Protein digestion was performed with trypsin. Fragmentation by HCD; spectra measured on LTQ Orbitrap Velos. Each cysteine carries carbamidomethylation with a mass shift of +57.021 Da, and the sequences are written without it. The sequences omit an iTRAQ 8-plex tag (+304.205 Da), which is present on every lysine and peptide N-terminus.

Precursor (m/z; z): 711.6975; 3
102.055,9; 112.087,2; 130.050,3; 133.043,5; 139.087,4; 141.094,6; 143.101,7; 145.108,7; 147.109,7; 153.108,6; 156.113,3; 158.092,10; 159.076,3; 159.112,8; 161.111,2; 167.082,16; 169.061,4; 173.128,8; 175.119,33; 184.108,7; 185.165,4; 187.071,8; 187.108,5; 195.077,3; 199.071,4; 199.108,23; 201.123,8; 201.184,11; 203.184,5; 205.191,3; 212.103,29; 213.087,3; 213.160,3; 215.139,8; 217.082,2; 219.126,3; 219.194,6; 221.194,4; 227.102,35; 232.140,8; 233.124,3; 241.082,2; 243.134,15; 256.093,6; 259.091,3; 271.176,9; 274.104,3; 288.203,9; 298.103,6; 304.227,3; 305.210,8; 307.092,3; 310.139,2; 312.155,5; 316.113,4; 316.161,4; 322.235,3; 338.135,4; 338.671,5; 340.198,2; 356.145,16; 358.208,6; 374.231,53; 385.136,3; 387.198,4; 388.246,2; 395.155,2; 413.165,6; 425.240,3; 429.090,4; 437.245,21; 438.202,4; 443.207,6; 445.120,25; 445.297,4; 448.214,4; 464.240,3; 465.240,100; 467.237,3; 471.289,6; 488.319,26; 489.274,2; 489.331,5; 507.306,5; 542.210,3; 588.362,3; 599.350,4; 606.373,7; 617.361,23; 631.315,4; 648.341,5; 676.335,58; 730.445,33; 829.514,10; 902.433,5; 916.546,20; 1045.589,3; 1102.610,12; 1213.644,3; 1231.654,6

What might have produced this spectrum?
1) CPNPEEGESVLELSLR (confidence 0.99)

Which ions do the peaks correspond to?
102.055 Imm-E, 112.087 Imm-R-17, 133.043 Imm-C(cam), 158.092 y1-17, 159.076 int(EG-28), 159.112 int(SV-28), 169.061 int(EG-18), 173.128 int(LS-28), 175.119 y1, 184.108 int(PN-28), 185.165 int(VL-28), 187.071 int(EG), 187.108 int(SV), 199.071 int(ES-18), 199.108 int(PE-28), 201.123 int(LS), 212.103 int(PN), 213.160 int(VL), 215.139 int(LE-28), 217.082 int(ES), 227.102 int(PE), 241.082 int(EE-18), 243.134 int(LE), 256.093 int(GES-18), 259.091 int(EE), 271.176 y2-17, 274.104 int(GES), 288.203 y2, 298.103 int(EEG-18), 305.210 intact tag, 316.113 int(EEG), 338.135 int(PEE-18), 356.145 int(PEE), 358.208 y3-17, 413.165 int(PEEG), 437.245 a1, 438.202 int(PNPE), 465.240 b1, 471.289 y4-17, 488.319 y4, 489.331 y4 iso1, 542.210 int(PEEGE), 599.350 y5-18, 617.361 y5, 648.341 a3, 676.335 b3, 730.445 y6, 829.514 y7, 902.433 b5, 916.546 y8, 1045.589 y9, 1102.610 y10, 1213.644 y11-18, 1231.654 y11

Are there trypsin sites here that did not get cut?
Missed cleavages: none.